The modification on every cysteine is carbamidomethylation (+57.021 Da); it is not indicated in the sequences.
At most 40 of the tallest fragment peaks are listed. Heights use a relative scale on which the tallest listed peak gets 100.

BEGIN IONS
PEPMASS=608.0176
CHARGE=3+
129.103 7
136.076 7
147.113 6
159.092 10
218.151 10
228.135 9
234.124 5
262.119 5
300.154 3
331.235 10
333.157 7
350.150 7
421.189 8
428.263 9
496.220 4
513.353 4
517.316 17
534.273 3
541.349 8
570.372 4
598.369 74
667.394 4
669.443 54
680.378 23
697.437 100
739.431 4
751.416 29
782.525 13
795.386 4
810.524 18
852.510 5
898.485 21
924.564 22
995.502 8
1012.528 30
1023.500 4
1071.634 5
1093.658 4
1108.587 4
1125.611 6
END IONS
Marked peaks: y1 +K at 147.113, y2 +A at 218.151, y3 +L at 331.235, y4 +W at 517.316, y5 +Y at 680.378, y6 +A at 751.416, y7 +F at 898.485, y8 +N at 1012.528, y9 +I at 1125.611, b4 at 428.263, b5 +I at 541.349, b6 +G at 598.369, b7 +V at 697.437, b8 +I at 810.524, b9 +N at 924.564, b10 +F at 1071.634, y1-H2O at 129.103, y8-NH3 at 995.502, y9-NH3 at 1108.587, a5 at 513.353, a6 at 570.372, a7 at 669.443, a8 at 782.525, internal-IN at 228.135, internal-NF-CO at 234.124, internal-NF at 262.119, internal-NFA at 333.157, internal-YW at 350.150, internal-AYW at 421.189, internal-NFAY at 496.220, internal-AYWL at 534.273, imm Y at 136.076, imm W at 159.092
Best match: RTLGIGVINFAYWLAK
Chance of being right: 99%
Alternatives: nothing close
Chemical formula: C88H136N22O20 | Precursor error: +0.5 ppm | Bond coverage: 12 of 15

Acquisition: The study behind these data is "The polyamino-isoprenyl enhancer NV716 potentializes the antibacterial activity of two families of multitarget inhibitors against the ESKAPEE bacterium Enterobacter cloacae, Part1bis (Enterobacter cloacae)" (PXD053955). Taxonomy: Enterobacter cloacae. The sample: strain: ATCC 23355; material: cell lysate; extract: streptavidin enrichment of click-labelled proteins. The sample was digested using trypsin. The measurements were made on Q Exactive Plus. Multiply charged fragments may be listed at their singly charged m/z, since the data were charge-deconvoluted.